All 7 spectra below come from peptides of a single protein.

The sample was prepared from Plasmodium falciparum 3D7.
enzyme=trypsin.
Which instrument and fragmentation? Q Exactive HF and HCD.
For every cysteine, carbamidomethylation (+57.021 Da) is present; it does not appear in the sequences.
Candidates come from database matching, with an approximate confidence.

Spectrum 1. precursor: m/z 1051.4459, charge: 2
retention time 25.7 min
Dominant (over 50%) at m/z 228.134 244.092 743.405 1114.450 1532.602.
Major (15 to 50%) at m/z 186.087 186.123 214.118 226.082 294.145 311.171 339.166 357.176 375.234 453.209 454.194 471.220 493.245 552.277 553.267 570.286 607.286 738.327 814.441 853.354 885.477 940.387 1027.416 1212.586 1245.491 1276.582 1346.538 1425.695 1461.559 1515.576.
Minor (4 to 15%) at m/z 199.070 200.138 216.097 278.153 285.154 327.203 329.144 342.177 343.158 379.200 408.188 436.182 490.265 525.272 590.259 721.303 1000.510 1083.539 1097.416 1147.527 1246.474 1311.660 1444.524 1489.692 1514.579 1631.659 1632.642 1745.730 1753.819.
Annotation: 244.092 -> b2; 1532.602 -> y14; 1114.450 -> y10; 228.134 -> int NI; 1461.559 -> y13; 1346.538 -> y12; 226.082 -> b2-H2O; 738.327 -> y6; 339.166 -> b3-H2O; 552.277 -> b5-H2O; 1027.416 -> y9; 607.286 -> y5; 1245.491 -> y11; 214.118 -> int NV; 453.209 -> b4-H2O; 570.286 -> b5; 940.387 -> y8; 493.245 -> y4; 357.176 -> b3; 186.123 -> int NV-CO; 471.220 -> b4; 853.354 -> y7; 454.194 -> b4-NH3; 1515.576 -> y14-NH3; 553.267 -> b5-NH3; 1631.659 -> y15; 379.200 -> y3; 1514.579 -> y14-H2O; 342.177 -> int NIN; 285.154 -> int NVA; 327.203 -> int INV; 1097.416 -> y10-NH3; 216.097 -> a2; 590.259 -> y5-NH3; 200.138 -> int NI-CO; 721.303 -> y6-NH3; 278.153 -> y2
Candidate sequences:
1) ENINVADTMSSSDMNNTMK (near certain, 99%)

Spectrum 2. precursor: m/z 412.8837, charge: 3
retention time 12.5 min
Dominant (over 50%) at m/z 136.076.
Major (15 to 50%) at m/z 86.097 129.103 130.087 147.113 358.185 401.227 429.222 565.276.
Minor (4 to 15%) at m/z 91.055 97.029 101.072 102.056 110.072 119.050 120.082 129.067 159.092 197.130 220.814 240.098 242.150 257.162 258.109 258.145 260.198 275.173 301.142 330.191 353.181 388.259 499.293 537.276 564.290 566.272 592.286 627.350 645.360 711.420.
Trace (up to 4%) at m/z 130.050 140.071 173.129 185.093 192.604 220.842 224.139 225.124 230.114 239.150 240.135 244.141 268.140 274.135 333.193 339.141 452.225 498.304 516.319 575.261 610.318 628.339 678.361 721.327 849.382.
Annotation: 136.076 -> imm(Y); 429.222 -> b4; 401.227 -> a4; 86.097 -> imm(L/I); 129.103 -> y1-H2O; 147.113 -> y1; 358.185 -> b3; 130.087 -> y1-NH3; 102.056 -> imm(E); 258.145 -> y2-NH3; 101.072 -> imm(Q); 564.290 -> a5; 592.286 -> b5; 645.360 -> y5; 240.098 -> int EQ-H2O; 257.162 -> y2-H2O; 330.191 -> a3; 388.259 -> y3; 242.150 -> int QL; 275.173 -> y2; 499.293 -> y4-NH3; 627.350 -> y5-H2O; 258.109 -> int EQ; 516.319 -> y4; 849.382 -> b7; 721.327 -> b6; 244.141 -> b2; 230.114 -> int EQ-CO; 498.304 -> y4-H2O; 575.261 -> b5-NH3; 628.339 -> y5-NH3
Candidate sequences:
1) RSNAYEQLQK (near certain, 99%)

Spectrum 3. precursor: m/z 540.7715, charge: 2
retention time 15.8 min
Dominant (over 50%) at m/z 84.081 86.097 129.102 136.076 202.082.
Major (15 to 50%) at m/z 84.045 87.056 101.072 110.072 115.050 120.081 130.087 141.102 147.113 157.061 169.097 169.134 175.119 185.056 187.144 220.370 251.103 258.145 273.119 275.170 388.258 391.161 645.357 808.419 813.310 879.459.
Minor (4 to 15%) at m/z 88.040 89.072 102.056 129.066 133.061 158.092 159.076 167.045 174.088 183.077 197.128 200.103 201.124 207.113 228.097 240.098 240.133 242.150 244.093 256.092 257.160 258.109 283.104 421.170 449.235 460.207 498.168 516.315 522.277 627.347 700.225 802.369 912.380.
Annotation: 136.076 -> imm(Y); 202.082 -> b2; 86.097 -> imm(L/I); 129.102 -> y1-H2O; 84.081 -> imm(K-NH3); 147.113 -> y1; 101.072 -> imm(Q); 258.145 -> y2-NH3; 645.357 -> y5; 130.087 -> y1-NH3; 84.045 -> imm(E-H2O); 273.119 -> b3; 185.056 -> b2-NH3; 275.170 -> y2; 879.459 -> y7; 87.056 -> imm(N); 388.258 -> y3; 808.419 -> y6; 256.092 -> b3-NH3; 240.098 -> int EQ-H2O; 242.150 -> int QL; 258.109 -> int EQ; 257.160 -> y2-H2O; 174.088 -> a2; 102.056 -> imm(E); 421.170 -> int YEQ; 516.315 -> y4; 627.347 -> y5-H2O
Candidate sequences:
1) SNAYEQLQK (near certain, 99%)

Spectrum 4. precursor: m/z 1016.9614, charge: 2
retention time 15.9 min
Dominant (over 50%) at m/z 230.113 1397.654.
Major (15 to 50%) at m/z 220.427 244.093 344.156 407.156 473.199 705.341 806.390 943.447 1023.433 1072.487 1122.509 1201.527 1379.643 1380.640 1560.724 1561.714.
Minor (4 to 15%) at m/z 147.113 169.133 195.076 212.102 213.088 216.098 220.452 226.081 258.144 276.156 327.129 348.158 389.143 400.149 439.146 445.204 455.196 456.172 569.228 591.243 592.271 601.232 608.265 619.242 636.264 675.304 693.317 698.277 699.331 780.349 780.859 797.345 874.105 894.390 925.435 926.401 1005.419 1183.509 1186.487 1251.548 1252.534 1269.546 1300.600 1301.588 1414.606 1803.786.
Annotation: 1397.654 -> y12; 230.113 -> b2; 473.199 -> b4; 244.093 -> int NE; 943.447 -> y8; 344.156 -> b3; 806.390 -> y7; 407.156 -> int NEY; 1380.640 -> y12-NH3; 1201.527 -> y10; 1561.714 -> y13 M+1; 1072.487 -> y9; 1560.724 -> y13; 1379.643 -> y12-H2O; 705.341 -> y6; 258.144 -> y2-H2O; 699.331 -> y12 2+; 226.081 -> int NE-H2O; 456.172 -> b4-NH3; 276.156 -> y2; 592.271 -> y10-H2O 2+; 445.204 -> a4; 1300.600 -> y11; 389.143 -> int NEY-H2O; 327.129 -> b3-NH3; 147.113 -> y1; 1803.786 -> y15; 608.265 -> a5; 216.098 -> int NE-CO; 780.859 -> y13 2+; 619.242 -> b5-NH3; 636.264 -> b5; 693.317 -> int PVEEHT; 925.435 -> y8-H2O; 212.102 -> b2-H2O; 213.088 -> b2-NH3
Candidate sequences:
1) TQNEYPVEEHTSNEVEK (near certain, 99%)

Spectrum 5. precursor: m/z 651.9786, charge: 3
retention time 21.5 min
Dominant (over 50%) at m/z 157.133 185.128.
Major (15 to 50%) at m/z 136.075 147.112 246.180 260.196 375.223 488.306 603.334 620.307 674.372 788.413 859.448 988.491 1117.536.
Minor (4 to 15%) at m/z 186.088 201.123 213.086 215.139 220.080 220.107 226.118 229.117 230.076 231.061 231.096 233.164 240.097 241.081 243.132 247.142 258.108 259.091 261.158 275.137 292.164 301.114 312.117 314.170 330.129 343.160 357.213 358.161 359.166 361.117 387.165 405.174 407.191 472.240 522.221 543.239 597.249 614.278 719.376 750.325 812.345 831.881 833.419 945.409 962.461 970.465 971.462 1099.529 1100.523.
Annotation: 147.112 -> y1; 260.196 -> y2; 136.075 -> imm(Y); 620.307 -> y5; 375.223 -> y3; 357.213 -> y3-H2O; 833.419 -> y7; 962.461 -> y8; 361.117 -> int MND; 292.164 -> b2; 831.881 -> y14 2+; 275.137 -> b2-NH3; 719.376 -> y6; 343.160 -> int LDN; 750.325 -> b6; 407.191 -> b3; 472.240 -> y4-NH3; 522.221 -> b4
Candidate sequences:
1) YKDDLDNKENVMNDIK (near certain, 99%)

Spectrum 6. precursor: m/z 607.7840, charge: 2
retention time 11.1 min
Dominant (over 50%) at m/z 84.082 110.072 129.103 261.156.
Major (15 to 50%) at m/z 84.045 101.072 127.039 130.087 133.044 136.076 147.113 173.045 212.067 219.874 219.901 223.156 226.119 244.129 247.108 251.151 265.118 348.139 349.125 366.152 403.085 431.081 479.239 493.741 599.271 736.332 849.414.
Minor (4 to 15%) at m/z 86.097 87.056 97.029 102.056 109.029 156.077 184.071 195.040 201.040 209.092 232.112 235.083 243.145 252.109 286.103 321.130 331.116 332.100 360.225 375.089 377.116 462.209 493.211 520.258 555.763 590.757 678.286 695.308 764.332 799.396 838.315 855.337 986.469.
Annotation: 110.072 -> imm(H); 129.103 -> y1-H2O; 261.156 -> y2; 84.082 -> imm(K-NH3); 366.152 -> b3; 736.332 -> y6; 147.113 -> y1; 349.125 -> b3-NH3; 348.139 -> b3-H2O; 849.414 -> y7; 130.087 -> y1-NH3; 493.741 -> y8 2+; 244.129 -> y2-NH3; 133.044 -> imm(C(cam)); 479.239 -> b4; 251.151 -> int HL; 84.045 -> imm(E-H2O); 212.067 -> b2-NH3; 223.156 -> int HL-CO; 599.271 -> prec-NH3 2+; 87.056 -> a1; 520.258 -> y4; 855.337 -> b7; 462.209 -> b4-NH3; 86.097 -> imm(L/I); 695.308 -> b6; 377.116 -> int SEC; 360.225 -> y3; 678.286 -> b6-NH3; 252.109 -> int NH; 102.056 -> imm(E); 986.469 -> y8; 243.145 -> y2-H2O; 838.315 -> b7-NH3
Candidate sequences:
1) NNHLSECVNK (near certain, 99%)

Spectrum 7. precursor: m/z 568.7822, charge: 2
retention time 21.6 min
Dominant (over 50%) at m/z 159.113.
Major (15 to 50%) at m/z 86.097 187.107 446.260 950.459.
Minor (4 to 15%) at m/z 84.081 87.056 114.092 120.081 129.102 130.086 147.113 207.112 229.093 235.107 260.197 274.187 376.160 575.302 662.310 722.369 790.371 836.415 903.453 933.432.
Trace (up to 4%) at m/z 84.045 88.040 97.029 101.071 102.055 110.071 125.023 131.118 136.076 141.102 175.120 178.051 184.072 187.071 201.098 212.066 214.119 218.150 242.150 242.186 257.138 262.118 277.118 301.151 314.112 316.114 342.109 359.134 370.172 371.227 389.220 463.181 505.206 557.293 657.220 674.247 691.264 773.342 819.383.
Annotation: 159.113 -> a2; 86.097 -> imm(L/I); 187.107 -> b2; 446.260 -> y4; 950.459 -> y8; 87.056 -> imm(N); 260.197 -> y2; 722.369 -> y6; 575.302 -> y5; 147.113 -> y1; 129.102 -> y1-H2O; 229.093 -> int NN; 120.081 -> imm(F); 84.081 -> imm(K-NH3); 933.432 -> y8-NH3; 836.415 -> y7; 130.086 -> y1-NH3; 376.160 -> int NNF; 557.293 -> y5-H2O; 316.114 -> int EGE; 84.045 -> imm(E-H2O); 277.118 -> int FE; 301.151 -> b3; 505.206 -> int NNFE; 371.227 -> y3-H2O; 187.071 -> int EG; 819.383 -> y7-NH3; 214.119 -> int VN; 201.098 -> int NN-CO; 242.186 -> y2-H2O; 102.055 -> imm(E); 463.181 -> int FEGE; 262.118 -> int NF
Candidate sequences:
1) SVNNFEGELK (near certain, 99%)

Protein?
Tetratricopeptide repeat protein, putative (PF3D7_1241900, Q8I510).

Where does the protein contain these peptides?
ENINVADTMSSSDMNNTMK (95-113), SVNNFEGELK (133-142), YKDDLDNKENVMNDIK (263-278), NNHLSECVNK (342-351), TQNEYPVEEHTSNEVEK (352-368), RSNAYEQLQK (581-590), SNAYEQLQK (582-590).

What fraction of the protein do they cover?
Of the 676 residues in the protein, the peptides cover 82, or 12%.